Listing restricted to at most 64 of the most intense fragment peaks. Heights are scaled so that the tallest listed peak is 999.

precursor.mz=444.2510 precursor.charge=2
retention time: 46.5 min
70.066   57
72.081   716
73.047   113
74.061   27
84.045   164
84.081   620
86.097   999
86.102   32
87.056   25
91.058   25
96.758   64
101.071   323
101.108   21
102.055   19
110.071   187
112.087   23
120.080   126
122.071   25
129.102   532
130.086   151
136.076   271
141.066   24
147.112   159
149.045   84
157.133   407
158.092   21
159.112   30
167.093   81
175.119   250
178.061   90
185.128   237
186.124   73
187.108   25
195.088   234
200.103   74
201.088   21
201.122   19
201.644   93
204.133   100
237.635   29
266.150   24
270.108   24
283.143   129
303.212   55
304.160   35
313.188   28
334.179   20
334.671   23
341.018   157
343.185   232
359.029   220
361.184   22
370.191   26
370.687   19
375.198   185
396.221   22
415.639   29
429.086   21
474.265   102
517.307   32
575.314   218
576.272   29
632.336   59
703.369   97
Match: LAQTVAER
Chance of being right: 99%
Other possibilities: -
Mods: none | Monoisotopic mass: 886.4872 Da | Mass error: +0.2 ppm | Explained intensity: 51% | Bond coverage: 6 of 7 | From protein: RRM domain-containing protein (TRIADDRAFT_62320, B3SDG4)
Labelled peaks: {"immonium V": 72.08, "immonium T": 74.06, "immonium E-18": 84.05, "immonium L/I": 86.10, "immonium Q": 101.07, "immonium E": 102.06, "immonium R-17": 112.09, "a2": 157.13, "y1-17": 158.09, "y1": 175.12, "b2": 185.13, "internal-AQ": 200.10, "internal-AE": 201.09, "internal-TV": 201.12, "y4^2": 237.64, "y2": 304.16, "b3": 313.19, "y6-18^2": 343.19, "y3": 375.20, "b4-18": 396.22, "y4": 474.27, "y5": 575.31, "y6": 703.37}

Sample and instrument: Material from Trichoplax sp. H2 was analysed. The proteins underwent trypsin digestion. These are HCD spectra acquired on Q Exactive.